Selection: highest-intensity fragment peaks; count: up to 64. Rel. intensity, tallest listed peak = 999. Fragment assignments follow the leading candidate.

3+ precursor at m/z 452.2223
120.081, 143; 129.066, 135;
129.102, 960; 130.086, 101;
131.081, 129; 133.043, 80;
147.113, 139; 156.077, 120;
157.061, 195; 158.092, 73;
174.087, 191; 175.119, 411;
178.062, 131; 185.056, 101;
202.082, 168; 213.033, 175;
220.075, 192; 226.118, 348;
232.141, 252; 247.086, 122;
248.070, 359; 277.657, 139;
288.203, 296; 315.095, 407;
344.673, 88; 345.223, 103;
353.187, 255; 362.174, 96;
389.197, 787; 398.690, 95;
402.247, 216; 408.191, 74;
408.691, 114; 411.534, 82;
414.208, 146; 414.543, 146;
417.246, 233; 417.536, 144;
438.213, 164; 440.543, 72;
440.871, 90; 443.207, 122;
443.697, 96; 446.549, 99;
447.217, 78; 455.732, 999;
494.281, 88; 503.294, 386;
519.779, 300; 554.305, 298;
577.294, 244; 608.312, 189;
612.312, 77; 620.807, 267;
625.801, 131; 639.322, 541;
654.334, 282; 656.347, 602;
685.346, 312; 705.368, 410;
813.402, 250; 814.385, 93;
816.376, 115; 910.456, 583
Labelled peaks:
| m/z | ion |
|---|---|
| 175.119 | y1 +R |
| 288.203 | y2 +L |
| 417.246 | y3 +E |
| 554.305 | y4 +H |
| 277.657 | y4(2+) |
| 685.346 | y5 +M |
| 813.402 | y6 +Q |
| 910.456 | y7 +P |
| 455.732 | y7(2+) |
| 519.779 | y8(2+) +K |
| 577.294 | y9(2+) +D |
| 620.807 | y10(2+) +S |
| 414.208 | y10(3+) |
| 202.082 | b2 +NS |
| 158.092 | y1-NH3 |
| 398.690 | y6-NH3(2+) |
| 447.217 | y7-NH3(2+) |
| 185.056 | b2-NH3 |
| 174.087 | a2 |
| 446.549 | parent-NH3(3+) |
| 414.543 | y10(3+) M+1 |
Proposed sequence: NSDKPQMHELR
Assignment confidence: very strong
Other possibilities: none found
Calculated mass: 1353.6459 Da
Precursor error: -0.6 ppm
Share of listed intensity explained: 37%
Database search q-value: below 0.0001
From protein: Apolipoprotein Ba (apoba, A0A8C4DSJ0)
Protein positions: 597-607
Species: Dicentrarchus labrax

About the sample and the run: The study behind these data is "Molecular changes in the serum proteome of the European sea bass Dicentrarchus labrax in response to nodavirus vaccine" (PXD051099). Organism(s): Dicentrarchus labrax. Sample conditions: material: blood serum. Proteins were proteolysed with trypsin. Mass spectrometer: Orbitrap Exploris 480.